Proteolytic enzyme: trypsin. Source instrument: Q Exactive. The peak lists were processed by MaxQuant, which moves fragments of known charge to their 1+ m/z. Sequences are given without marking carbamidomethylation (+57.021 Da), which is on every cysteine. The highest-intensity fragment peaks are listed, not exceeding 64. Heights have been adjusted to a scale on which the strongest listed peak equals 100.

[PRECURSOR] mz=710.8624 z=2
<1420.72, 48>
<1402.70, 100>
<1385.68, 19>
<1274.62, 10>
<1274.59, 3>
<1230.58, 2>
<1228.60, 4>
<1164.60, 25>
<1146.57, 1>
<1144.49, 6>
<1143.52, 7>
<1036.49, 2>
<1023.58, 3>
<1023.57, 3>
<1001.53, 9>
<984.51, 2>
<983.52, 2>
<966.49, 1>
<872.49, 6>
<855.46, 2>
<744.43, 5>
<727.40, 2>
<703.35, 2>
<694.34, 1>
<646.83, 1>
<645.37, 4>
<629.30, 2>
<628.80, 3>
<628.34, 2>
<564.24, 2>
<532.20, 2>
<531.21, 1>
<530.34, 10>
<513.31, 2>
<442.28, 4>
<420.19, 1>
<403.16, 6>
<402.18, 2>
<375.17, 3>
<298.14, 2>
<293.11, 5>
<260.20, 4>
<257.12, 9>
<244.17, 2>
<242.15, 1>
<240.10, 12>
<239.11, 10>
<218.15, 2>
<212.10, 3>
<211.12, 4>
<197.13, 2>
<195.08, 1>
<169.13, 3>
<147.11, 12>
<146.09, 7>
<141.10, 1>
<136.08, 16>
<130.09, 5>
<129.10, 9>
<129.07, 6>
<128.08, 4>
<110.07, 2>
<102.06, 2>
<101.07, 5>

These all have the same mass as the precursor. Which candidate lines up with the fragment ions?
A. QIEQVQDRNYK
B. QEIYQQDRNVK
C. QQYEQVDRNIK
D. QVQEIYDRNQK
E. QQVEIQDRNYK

QQYEQVDRNIK, candidate C. Matched b and y ions stand at 4 for A, 3 for B, 11 for C, 4 for D and 5 for E.

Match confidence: 0.99
Fragment ions: 147.11 y1+ +K; 260.20 y2+ +I; 530.34 y4+ +RN; 645.37 y5+ +D; 744.43 y6+ +V; 872.49 y7+ +Q; 1001.53 y8+ +E; 1164.60 y9+ +Y; 646.83 y10++ +Q; 257.12 b2+ +QQ; 420.19 b3+ +Y; 129.10 y1-H2O+; 130.09 y1-NH3+; 628.34 y5-NH3+; 727.40 y6-NH3+; 983.52 y8-H2O+; 984.51 y8-NH3+; 239.11 b2-H2O+; 240.10 b2-NH3+; 402.18 b3-H2O+; 403.16 b3-NH3+; 531.21 b4-H2O+; 532.20 b4-NH3+; 1143.52 b9-H2O+; 1144.49 b9-NH3+; 628.80 b10-H2O++; 629.30 b10-NH3++; 101.07 a1+; 1420.72 precursor+; 293.11 int. YE; 102.06 Imm-E; 136.08 Imm-Y